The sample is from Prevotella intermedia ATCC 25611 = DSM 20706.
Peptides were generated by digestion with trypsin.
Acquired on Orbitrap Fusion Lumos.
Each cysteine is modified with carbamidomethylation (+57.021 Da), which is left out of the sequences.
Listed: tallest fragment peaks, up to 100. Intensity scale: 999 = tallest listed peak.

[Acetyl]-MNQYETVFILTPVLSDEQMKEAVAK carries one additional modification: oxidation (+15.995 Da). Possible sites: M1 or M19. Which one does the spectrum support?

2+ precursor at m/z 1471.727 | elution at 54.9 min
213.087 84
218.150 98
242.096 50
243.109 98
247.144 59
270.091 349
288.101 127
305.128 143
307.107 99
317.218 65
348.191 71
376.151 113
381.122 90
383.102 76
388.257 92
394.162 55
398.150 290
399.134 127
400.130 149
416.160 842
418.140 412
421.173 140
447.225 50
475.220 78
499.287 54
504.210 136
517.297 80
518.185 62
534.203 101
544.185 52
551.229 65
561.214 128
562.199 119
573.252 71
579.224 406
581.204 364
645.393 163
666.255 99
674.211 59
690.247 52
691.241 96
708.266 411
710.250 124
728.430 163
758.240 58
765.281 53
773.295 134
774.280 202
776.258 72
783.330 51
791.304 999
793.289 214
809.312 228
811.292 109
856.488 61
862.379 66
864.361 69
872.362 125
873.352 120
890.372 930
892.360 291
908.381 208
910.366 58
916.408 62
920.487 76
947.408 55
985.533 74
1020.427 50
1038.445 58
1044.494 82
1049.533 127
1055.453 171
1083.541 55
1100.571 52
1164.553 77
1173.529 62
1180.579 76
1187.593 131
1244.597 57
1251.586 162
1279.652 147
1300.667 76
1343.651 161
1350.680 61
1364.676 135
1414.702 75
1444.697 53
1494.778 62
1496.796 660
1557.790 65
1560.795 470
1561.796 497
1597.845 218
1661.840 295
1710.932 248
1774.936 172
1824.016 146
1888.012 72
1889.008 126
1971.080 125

Answer: M19 ([Acetyl]-MNQYETVFILTPVLSDEQM[Oxidation]KEAVAK). For b3 at 416.160, b5 at 708.266 and y14 at 1560.795, M19 gives a match and placement on M1 gives none.

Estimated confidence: 99%
Identified fragments: y2 = 218.150, NQ internal = 243.109, VF internal = 247.144, b2-H2O = 270.091, b2 = 288.101, y3 = 317.218, TVF internal = 348.191, YET-H2O internal = 376.151, y4 = 388.257, YET internal = 394.162, b3-H2O = 398.150, b3-NH3 = 399.134, b3 = 416.160, QYE internal = 421.173, y5-H2O = 499.287, y5 = 517.297, a4 = 551.229, b4-H2O = 561.214, b4-NH3 = 562.199, b4 = 579.224, y6 = 645.393, b5-NH3 = 691.241, b5 = 708.266, y7-CH4SO = 728.430, b6-H2O = 791.304, b6 = 809.312, y8-CH4SO = 856.488, b7-H2O = 890.372, b7 = 908.381, y8 = 920.487, y9-CH4SO = 985.533, y9 = 1049.533, b8 = 1055.453, y10 = 1164.553, y11-CH4SO = 1187.593, y11 = 1251.586, y12-CH4SO = 1300.667, y12 = 1364.676, y14-CH4SO = 1496.796, y14 = 1560.795, y14 13C = 1561.796, y15-CH4SO = 1597.845, y15 = 1661.840, y16-CH4SO = 1710.932, y16 = 1774.936, y17-CH4SO = 1824.016, y17 = 1888.012, y17 13C = 1889.008, y18-CH4SO = 1971.080